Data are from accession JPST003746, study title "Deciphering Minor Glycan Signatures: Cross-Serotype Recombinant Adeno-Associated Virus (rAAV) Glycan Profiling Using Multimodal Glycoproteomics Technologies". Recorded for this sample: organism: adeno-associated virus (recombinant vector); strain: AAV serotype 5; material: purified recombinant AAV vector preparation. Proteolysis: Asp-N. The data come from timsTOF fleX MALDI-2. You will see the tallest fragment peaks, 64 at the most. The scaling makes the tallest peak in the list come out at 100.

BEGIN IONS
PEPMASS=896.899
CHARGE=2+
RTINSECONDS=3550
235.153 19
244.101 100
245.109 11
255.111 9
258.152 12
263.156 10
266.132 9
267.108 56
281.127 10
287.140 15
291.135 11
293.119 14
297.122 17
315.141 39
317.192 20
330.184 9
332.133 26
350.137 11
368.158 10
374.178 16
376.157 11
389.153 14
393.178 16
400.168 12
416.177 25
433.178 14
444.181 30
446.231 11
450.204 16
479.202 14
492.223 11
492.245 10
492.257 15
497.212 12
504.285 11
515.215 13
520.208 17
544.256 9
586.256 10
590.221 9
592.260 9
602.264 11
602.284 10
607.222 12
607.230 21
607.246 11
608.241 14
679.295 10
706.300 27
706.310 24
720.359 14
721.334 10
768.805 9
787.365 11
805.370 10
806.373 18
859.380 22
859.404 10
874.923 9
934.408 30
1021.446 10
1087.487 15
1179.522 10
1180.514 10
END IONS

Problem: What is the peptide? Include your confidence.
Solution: DAGAEYVVESTGVFTTM[Oxidation]
Assignment confidence: 99%

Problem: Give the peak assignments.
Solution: 515.22 y4, 859.38 y8, 1087.49 y10 +VE, 607.23 b6, 706.30 b7 +V, 805.37 b8 +V, 934.41 b9 +E, 1021.45 b10 +S, 1179.52 b12 +TG, 350.14 y3-H2O, 497.21 y4-H2O, 297.12 b4-H2O, 787.37 b8-H2O

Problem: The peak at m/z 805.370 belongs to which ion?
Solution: mz=805.370; ion=b8; description=the first 8 residues (DAGAEYVV), charge 1+

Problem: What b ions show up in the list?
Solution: b6, b7, b8, b9, b10 and b12.

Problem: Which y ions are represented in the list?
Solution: y4, y8 and y10.